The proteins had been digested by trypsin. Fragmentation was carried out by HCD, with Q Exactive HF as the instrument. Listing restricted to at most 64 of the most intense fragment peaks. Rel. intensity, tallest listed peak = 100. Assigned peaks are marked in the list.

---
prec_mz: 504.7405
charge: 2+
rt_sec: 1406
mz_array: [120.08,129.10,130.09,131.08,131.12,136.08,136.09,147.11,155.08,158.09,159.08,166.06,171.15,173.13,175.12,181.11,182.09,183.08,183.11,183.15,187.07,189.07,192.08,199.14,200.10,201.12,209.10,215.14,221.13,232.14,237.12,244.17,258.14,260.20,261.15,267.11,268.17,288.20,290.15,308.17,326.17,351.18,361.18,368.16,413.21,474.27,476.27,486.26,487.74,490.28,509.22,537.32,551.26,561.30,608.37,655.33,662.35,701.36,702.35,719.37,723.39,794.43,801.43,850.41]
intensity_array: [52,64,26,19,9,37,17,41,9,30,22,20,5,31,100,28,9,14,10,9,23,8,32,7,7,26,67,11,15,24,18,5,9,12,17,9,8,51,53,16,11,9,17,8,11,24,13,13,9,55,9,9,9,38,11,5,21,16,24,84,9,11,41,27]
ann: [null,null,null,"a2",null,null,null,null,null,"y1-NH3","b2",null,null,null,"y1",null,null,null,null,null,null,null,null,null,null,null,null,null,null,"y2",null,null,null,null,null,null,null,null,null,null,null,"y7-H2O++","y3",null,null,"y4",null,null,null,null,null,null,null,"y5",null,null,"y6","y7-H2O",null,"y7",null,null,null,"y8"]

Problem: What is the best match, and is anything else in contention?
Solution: GTMGTSLEGR
Est. probability: 0.99